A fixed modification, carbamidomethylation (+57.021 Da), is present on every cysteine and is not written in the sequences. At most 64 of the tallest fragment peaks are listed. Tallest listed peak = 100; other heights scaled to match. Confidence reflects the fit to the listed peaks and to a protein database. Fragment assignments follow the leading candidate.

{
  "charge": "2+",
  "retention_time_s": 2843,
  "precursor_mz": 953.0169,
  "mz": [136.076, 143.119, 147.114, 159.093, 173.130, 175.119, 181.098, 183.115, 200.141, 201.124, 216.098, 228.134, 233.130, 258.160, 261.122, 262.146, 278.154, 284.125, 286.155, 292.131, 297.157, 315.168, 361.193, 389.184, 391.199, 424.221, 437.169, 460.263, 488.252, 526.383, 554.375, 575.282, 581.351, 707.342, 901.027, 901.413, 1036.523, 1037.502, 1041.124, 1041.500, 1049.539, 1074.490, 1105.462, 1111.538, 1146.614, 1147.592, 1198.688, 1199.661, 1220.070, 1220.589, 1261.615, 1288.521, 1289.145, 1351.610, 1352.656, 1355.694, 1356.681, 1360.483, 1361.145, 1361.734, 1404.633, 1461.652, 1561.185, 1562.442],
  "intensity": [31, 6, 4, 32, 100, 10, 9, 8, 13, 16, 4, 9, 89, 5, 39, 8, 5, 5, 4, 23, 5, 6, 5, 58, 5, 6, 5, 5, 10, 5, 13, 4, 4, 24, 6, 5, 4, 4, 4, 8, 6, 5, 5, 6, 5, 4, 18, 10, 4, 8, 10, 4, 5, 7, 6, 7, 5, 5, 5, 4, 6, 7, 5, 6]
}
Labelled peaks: none
What it could be: no peptide assigned

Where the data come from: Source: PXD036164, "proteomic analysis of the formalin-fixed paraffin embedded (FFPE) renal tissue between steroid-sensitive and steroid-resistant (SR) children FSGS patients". The sample was prepared from Homo sapiens. The sample: material: kidney biopsy, formalin-fixed paraffin-embedded; clinical group: focal segmental glomerulosclerosis (children). Protease: trypsin. The mass spectrometer used was Q Exactive HF, with HCD as the fragmentation method.